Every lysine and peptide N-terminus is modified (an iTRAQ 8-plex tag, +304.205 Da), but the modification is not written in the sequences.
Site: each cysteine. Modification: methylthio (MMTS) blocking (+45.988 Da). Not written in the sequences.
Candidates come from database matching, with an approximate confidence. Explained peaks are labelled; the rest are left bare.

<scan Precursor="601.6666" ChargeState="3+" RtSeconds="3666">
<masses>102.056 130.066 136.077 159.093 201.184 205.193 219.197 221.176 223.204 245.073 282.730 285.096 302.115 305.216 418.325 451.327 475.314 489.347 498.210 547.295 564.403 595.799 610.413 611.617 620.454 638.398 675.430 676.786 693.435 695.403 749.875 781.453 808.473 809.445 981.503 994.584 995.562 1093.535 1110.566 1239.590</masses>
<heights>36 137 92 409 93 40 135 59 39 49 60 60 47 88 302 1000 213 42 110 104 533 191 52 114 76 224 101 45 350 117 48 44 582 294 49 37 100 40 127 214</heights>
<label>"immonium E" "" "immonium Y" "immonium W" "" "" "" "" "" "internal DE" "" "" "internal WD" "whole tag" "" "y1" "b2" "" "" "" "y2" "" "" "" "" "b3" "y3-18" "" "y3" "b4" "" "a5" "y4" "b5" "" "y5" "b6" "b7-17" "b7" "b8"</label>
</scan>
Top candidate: LGYGNWDELK (99%)
Modifications: only the fixed ones | Chemical formula: C69[13C]14H127N19[15N]2O23 | Precursor error: -2.5 ppm | Explained intensity: 73% | Cleavages seen: 8 of 9 | Precursor neutral mass: 1801.978 Da

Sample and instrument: Derived from Vitis vinifera. Nuclei isolated; sequential NaCl, H2SO4 and SDS nuclear protein extraction; trypsin digestion; iTRAQ 8-plex labelling; SCX fractionation into 8 master fractions; nano-LC C18 on LTQ-Orbitrap Velos with CID and HCD data-dependent acquisition. The sample: strain: 41B embryogenic cell line; material: nuclei of embryogenic suspension cells; medium: half-strength MS medium with glycerol, maltose and naphthoxyacetic acid; extract: NaCl fraction (nucleosolic proteins); itraq mix: wild type (4 channels) and VvMSA-RNAi (4 channels). Peptides were produced with trypsin as the protease. Acquisition was done on LTQ Orbitrap Velos.